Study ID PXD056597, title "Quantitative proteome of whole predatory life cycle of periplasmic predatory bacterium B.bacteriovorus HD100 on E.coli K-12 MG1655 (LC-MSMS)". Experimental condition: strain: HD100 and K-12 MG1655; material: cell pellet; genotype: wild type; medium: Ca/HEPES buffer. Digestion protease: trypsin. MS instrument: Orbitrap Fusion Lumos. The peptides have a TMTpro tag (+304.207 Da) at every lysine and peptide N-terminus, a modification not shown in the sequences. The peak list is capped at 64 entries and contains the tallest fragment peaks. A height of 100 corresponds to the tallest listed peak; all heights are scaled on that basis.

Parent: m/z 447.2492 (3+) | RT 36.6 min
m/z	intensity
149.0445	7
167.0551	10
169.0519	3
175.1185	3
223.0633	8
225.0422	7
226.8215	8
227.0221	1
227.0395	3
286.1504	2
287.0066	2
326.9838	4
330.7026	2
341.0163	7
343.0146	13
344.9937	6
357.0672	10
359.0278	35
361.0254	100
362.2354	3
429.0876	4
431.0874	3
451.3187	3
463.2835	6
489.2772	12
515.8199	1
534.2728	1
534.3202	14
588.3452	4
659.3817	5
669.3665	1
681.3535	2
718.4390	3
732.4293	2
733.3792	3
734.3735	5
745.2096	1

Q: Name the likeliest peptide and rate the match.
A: SAAM[+15.9949]AVSVQR (confidence 99%)

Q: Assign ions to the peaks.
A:
175.1185,y1
286.1504,y2-NH3
463.2835,b2
489.2772,y4
534.3202,b3
588.3452,y5
659.3817,y6
681.3535,b4

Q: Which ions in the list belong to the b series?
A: b2, b3 and b4.